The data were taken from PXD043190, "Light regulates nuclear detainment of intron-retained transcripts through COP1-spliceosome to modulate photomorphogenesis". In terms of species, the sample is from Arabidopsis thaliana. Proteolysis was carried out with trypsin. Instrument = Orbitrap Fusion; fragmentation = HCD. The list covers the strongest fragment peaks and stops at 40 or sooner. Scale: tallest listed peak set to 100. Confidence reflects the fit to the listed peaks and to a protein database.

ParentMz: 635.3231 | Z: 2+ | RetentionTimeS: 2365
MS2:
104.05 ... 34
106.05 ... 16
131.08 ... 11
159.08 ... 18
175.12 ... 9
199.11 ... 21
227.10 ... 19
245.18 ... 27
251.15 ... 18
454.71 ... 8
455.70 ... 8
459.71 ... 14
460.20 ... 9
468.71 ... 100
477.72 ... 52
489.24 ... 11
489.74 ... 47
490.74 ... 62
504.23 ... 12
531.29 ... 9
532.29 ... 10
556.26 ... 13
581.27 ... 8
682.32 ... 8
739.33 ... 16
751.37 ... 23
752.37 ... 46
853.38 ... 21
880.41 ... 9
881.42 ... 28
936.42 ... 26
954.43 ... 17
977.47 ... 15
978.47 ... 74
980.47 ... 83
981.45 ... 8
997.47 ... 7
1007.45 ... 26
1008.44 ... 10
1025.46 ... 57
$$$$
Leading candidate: IHSENTGNTAIL (prob. 99%)
PTMs: none | Monoisotopic mass: 1268.6361 Da | Error: -3.5 ppm | Bonds covered: 7 of 11 | Observed mass: 1268.632 Da | Termini: one end was not made by the enzyme | Order taken from the database: I1-H2, S3-N5
Labelled peaks:
y2+: 245.18
b2+: 251.15
b5+: 581.27
b6+: 682.32
b7+: 739.33
b8+: 853.38
b9+: 954.43
b9++: 477.72
b10+: 1025.46
b9-H2O+: 936.42
b9-H2O++: 468.71
b10-H2O+: 1007.45
b10-NH3+: 1008.44
b10-H2O++: 504.23
a10+: 997.47